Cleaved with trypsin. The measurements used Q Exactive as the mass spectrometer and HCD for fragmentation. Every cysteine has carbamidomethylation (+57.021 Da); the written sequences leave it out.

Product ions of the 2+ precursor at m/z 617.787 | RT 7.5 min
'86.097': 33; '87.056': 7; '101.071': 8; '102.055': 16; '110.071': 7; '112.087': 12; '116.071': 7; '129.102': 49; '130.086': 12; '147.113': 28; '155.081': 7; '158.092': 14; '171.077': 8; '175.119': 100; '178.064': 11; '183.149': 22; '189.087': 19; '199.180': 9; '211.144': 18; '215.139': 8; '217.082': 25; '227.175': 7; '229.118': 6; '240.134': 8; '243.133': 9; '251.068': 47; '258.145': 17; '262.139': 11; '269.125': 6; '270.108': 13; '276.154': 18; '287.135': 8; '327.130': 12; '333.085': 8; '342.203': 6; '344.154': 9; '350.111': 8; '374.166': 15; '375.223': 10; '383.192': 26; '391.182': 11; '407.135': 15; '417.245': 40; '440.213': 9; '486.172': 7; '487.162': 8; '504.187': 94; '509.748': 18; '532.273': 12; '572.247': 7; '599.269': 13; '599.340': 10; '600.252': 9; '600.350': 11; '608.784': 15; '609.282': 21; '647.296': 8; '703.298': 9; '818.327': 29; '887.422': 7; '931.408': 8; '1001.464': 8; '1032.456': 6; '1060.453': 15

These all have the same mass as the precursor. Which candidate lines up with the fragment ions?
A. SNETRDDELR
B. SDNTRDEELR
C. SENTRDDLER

C.

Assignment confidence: 99%
Assignments: 86.097 (imm L/I) | 87.056 (imm N) | 102.055 (imm E) | 112.087 (imm R-17) | 158.092 (y1-17) | 175.119 (y1) | 189.087 (a2) | 217.082 (b2) | 287.135 (y2-17) | 417.245 (y3) | 509.748 (y8(2+)) | 532.273 (y4) | 608.784 (prec-18(2+)) | 609.282 (prec-18(2+)+i) | 647.296 (y5) | 703.298 (b6) | 818.327 (b7) | 887.422 (y7-17) | 931.408 (b8) | 1001.464 (y8-17) | 1032.456 (a9) | 1060.453 (b9)